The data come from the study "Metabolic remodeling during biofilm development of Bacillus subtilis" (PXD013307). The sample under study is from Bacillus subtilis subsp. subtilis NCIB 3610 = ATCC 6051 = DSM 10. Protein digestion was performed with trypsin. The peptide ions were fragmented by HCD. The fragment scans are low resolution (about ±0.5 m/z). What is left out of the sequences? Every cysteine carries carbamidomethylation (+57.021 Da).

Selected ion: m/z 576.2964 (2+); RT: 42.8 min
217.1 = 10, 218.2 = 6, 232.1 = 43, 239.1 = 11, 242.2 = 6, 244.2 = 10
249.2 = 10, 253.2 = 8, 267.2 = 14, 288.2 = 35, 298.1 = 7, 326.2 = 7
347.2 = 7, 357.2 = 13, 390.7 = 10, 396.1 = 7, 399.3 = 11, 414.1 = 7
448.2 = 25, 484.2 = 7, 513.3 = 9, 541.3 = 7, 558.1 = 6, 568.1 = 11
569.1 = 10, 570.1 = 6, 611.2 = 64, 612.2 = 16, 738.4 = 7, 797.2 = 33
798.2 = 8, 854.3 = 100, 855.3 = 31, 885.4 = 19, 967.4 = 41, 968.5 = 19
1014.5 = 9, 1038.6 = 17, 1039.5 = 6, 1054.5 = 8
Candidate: LALGWYTDGR 99%
Modifications: none
Molecular formula: C53H78N14O15
Error: +1.0 ppm
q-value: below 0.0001
Taxon: Bacillus subtilis
Assigned peaks: 232.1: y(2) | 298.1: b(3) | 347.2: y(3) | 399.3: y(6) 2+ | 448.2: y(4) | 484.2: y(8) 2+ | 513.3: a(5) | 541.3: b(5) | 568.1: parent-NH3 2+ | 611.2: y(5) | 612.2: y(5) M+1 | 797.2: y(6) | 798.2: y(6) M+1 | 854.3: y(7) | 855.3: y(7) M+1 | 967.4: y(8) | 968.5: y(8) M+1 | 1038.6: y(9) | 1039.5: y(9) M+1